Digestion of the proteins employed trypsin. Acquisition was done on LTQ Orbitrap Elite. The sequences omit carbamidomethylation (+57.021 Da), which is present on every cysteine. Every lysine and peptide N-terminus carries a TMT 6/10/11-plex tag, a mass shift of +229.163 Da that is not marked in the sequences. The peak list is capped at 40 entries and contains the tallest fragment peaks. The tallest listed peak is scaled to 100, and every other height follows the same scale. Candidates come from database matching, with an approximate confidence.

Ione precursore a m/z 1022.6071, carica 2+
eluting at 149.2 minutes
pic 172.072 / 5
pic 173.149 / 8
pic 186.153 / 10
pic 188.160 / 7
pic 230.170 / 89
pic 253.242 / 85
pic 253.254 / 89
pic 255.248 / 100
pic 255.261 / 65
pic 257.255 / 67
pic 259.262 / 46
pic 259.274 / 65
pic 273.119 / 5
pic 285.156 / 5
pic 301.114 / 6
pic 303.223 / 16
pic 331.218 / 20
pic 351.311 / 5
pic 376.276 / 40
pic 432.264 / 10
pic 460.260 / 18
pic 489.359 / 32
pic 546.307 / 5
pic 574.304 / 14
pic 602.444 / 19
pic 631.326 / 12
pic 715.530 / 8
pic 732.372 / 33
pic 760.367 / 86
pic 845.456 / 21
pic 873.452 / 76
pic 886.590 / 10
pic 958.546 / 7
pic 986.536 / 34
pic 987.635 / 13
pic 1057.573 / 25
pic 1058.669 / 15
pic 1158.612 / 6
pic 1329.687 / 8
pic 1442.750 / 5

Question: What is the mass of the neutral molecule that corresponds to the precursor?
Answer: The expression (m/z − 1.00728) × 2 evaluates to 2043.200 Da.

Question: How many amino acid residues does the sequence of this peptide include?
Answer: Its length is 15 residues.

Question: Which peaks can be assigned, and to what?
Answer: tag ion (230.170), b5 (760.367), b6 (873.452), y1 (376.276), b7 (986.536), a5 (732.372), y2 (489.359), b8 (1057.573), a6 (845.456), b1 (331.218), y3 (602.444), b2 (460.260), a1 (303.223), y8 (1058.669), b3 (574.304), y7 (987.635), b4 (631.326), y6 (886.590), a2 (432.264), b11 (1329.687), y4 (715.530), a7 (958.546), int(ENG) (301.114), b9 (1158.612), a3 (546.307), int(TGN) (273.119), int(GNL) (285.156)

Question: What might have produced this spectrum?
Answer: {"TENGELIATGNLLLK": "near certain"}

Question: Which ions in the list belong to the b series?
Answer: b1, b2, b3, b4, b5, b6, b7, b8, b9 and b11.

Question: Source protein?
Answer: Vitellinogen open beta-sheet domain-containing protein (MGAL_10B011716, A0A8B6HL13), residues 1178 to 1192 (other genes whose proteins hold it: 1).